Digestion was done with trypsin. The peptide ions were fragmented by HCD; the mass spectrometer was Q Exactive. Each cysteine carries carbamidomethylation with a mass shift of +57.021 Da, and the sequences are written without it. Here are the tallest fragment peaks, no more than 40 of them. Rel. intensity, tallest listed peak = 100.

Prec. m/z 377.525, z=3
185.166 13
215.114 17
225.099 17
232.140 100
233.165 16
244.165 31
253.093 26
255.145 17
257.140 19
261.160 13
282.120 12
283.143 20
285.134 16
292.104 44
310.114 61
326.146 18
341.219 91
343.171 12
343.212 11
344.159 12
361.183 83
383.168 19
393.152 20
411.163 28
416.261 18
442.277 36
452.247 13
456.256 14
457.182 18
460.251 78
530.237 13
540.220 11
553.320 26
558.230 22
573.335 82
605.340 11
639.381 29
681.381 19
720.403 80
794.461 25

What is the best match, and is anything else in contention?
* TGDHFLVEGR 99%

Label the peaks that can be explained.
232.140,y2+ +GR
361.183,y3+ +E
460.251,y4+ +V
573.335,y5+ +L
720.403,y6+ +F
411.163,b4+
558.230,b5+ +F
215.114,y2-NH3+
343.171,y3-H2O+
344.159,y3-NH3+
393.152,b4-H2O+
540.220,b5-H2O+
383.168,a4+
530.237,a5+
225.099,int(DH-CO)
233.165,int(FL-CO)
253.093,int(DH)
257.140,int(HF-CO)
261.160,int(FL)
285.134,int(HF)
310.114,int(GDH)
457.182,int(GDHF)

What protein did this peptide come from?
Heat shock protein-like protein (LMXM_31_1940, E9B2X2), residues 195 to 204.

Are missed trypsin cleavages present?
There are none.

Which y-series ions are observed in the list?
y2, y3, y4, y5 and y6.